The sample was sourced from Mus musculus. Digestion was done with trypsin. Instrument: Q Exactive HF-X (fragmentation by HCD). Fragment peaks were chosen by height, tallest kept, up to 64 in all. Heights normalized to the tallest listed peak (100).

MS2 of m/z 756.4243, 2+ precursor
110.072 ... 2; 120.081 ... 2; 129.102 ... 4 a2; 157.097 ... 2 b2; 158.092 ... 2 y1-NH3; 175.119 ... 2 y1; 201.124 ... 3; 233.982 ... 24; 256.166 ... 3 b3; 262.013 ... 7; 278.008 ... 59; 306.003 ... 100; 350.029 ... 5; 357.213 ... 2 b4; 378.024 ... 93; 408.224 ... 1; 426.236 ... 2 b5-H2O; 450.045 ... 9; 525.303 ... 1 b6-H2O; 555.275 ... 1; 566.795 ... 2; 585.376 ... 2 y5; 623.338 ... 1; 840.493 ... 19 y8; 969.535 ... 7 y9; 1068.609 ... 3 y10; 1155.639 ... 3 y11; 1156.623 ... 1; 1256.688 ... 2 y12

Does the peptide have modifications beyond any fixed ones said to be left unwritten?
No.

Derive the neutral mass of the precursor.
The expression (m/z − 1.00728) × 2 evaluates to 1510.834 Da.

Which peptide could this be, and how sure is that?
GVVTSVEPGTPTVLR, probability 99%

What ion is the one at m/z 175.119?
The peak at m/z 175.119 is y1: the last residue (R), charge 1+.

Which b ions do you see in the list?
b2, b3 and b4.